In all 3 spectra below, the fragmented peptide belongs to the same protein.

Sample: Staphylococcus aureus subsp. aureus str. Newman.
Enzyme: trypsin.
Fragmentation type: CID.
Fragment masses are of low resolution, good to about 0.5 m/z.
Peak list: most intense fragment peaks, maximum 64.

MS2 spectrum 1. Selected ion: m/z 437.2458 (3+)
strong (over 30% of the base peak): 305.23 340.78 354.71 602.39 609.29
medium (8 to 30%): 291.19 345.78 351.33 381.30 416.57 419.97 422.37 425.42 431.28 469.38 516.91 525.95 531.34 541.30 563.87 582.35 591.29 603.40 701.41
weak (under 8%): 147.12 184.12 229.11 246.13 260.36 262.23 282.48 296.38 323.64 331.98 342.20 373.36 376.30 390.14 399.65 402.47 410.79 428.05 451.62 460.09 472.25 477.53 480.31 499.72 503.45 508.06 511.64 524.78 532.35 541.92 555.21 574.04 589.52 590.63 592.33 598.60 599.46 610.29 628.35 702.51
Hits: {"[+57.0215]-GNKDHVASALIK": "90%"}
Peak annotations: 147.12 = y1; 373.36 = y3; 531.34 = y5; 602.39 = y6; 701.41 = y7; 351.33 = y7^2; 419.97 = y8^2; 541.30 = y10^2; 229.11 = b2; 472.25 = b4; 609.29 = b5; 305.23 = b5^2; 354.71 = b6^2; 469.38 = b9^2; 525.95 = b10^2; 582.35 = b11^2; 591.29 = b5-H2O; 345.78 = b6-H2O^2; 381.30 = b7-H2O^2; 516.91 = b10-H2O^2; 431.28 = parent-H2O^3; 532.35 = y5 isotope; 603.40 = y6 isotope; 610.29 = b5 isotope; 702.51 = y7 isotope

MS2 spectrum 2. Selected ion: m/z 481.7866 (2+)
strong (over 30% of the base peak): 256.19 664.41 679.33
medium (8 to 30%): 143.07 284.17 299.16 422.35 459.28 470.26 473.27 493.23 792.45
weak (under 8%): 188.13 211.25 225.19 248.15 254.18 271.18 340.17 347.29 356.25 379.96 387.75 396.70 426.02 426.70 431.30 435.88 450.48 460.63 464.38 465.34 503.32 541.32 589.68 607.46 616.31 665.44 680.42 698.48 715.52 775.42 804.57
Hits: {"[+57.0215]-LQGFLVTK": "85%"}
Peak annotations: 248.15 = y2; 347.29 = y3; 607.46 = y5; 664.41 = y6; 792.45 = y7; 299.16 = b2; 356.25 = b3; 616.31 = b5; 715.52 = b6; 775.42 = y7-NH3; 698.48 = b6-NH3; 143.07 = a1; 271.18 = a2; 665.44 = y6 isotope

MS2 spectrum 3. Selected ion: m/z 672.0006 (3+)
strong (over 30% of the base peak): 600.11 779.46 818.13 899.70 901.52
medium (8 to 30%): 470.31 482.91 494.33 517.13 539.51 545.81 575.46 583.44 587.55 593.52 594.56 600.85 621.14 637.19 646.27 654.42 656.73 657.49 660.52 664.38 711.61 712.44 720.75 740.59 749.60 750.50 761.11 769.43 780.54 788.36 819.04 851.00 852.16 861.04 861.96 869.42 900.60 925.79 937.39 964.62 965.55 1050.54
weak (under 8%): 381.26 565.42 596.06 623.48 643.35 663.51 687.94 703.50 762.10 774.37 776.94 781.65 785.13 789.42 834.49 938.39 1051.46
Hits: {"SEYHEQYLK[+57.0215]DAVLSFK": "85%"}
Peak annotations: 381.26 = y3; 494.33 = y4; 593.52 = y5; 664.38 = y6; 779.46 = y7; 964.62 = y8; 482.91 = y8^2; 539.51 = y9^2; 621.14 = y10^2; 749.60 = y12^2; 818.13 = y13^2; 899.70 = y14^2; 600.11 = y14^3; 643.35 = y15^3; 646.27 = b5; 774.37 = b6; 937.39 = b7; 1050.54 = b8; 711.61 = b11^2; 761.11 = b12^2; 861.04 = b14^2; 780.54 = y7 isotope; 938.39 = b7 isotope; 965.55 = y8 isotope; 1051.46 = b8 isotope

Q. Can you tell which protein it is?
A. 5-methyltetrahydropteroyltriglutamate--homocysteine methyltransferase (metE, A6QE38).

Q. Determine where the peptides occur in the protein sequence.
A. GNKDHVASALIK (101-112), LQGFLVTK (487-494), SEYHEQYLKDAVLSFK (600-615).

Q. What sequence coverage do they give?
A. The sequence coverage is 36 of 742 residues, equal to 5%.